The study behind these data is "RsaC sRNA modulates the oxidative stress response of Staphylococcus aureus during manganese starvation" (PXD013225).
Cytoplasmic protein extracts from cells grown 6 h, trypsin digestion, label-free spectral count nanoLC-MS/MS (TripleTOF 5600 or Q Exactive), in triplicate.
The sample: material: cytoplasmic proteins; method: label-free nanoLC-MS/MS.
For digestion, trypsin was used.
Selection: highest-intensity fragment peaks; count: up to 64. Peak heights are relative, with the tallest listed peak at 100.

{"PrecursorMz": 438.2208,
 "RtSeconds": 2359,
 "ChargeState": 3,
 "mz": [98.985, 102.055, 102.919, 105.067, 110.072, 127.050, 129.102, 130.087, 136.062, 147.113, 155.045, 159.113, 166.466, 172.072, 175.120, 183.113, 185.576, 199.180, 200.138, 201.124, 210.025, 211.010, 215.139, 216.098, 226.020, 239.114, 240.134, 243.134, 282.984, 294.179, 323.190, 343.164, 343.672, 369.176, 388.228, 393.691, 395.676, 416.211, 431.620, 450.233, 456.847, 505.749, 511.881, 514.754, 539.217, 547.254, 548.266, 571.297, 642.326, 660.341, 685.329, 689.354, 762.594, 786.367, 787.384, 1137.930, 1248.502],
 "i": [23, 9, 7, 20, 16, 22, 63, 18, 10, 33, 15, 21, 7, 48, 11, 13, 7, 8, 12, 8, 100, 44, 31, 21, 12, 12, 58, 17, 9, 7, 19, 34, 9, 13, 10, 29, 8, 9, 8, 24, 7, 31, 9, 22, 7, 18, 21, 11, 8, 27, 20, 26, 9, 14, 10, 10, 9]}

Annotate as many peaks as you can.
Imm-E 102.06, Imm-H 110.07, y1-H2O 129.10, y1-NH3 130.09, y1 147.11, b2-NH3 155.05, b2 172.07, y6(2+) 343.16, y7(2+) 393.69, y8(2+) 450.23, y9-H2O(2+) 505.75, y9(2+) 514.75, y5 548.27, y10(2+) 571.30, y6 685.33, y7 786.37

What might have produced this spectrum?
GNIEITHSDAQK
Match probability: 0.99
Lower-ranked matches: none

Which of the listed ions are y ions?
y1, y5, y6, y7, y8, y9 and y10.